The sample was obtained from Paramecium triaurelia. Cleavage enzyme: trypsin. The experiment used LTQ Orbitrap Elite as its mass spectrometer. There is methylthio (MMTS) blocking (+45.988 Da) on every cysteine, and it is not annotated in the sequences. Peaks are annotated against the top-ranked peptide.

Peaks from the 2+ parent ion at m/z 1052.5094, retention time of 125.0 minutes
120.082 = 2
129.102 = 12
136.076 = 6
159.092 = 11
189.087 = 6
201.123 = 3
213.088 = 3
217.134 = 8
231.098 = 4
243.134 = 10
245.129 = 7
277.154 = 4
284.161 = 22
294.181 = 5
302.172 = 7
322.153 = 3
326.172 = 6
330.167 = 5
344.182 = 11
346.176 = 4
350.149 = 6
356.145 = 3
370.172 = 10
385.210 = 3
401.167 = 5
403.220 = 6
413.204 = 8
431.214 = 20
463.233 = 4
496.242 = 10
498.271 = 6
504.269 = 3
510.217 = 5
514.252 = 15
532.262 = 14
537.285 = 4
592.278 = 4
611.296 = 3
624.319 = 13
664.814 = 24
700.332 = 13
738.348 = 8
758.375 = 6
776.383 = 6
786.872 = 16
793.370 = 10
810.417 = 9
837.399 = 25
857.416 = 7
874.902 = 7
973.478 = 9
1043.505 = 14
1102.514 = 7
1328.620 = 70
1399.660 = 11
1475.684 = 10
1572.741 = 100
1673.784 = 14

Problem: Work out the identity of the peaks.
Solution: {"120.082": "immonium F", "129.102": "y1-H2O", "136.076": "immonium Y", "159.092": "immonium W", "189.087": "b2", "201.123": "SL internal", "213.088": "ET-H2O internal", "217.134": "PF-CO internal", "231.098": "ET internal", "243.134": "LE internal", "245.129": "PF internal", "277.154": "y2-NH3", "284.161": "b3-H2O", "294.181": "y2", "302.172": "b3", "326.172": "LET-H2O internal", "330.167": "SLE internal", "344.182": "LET internal", "346.176": "TPF internal", "356.145": "PEE internal", "403.220": "a4", "413.204": "b4-H2O", "431.214": "b4", "463.233": "y3-NH3", "504.269": "a5", "514.252": "b5-H2O", "532.262": "b5", "537.285": "y4", "624.319": "y5", "664.814": "y11++", "738.348": "y12++", "758.375": "b7-H2O", "776.383": "b7", "786.872": "y13++", "810.417": "y7", "837.399": "y14++", "973.478": "y8", "1043.505": "prec-H2O++", "1102.514": "y9", "1328.620": "y11", "1475.684": "y12", "1572.741": "y13", "1673.784": "y14"}

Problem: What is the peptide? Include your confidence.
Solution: TSLETPFPEEYSVSGWFK, 90%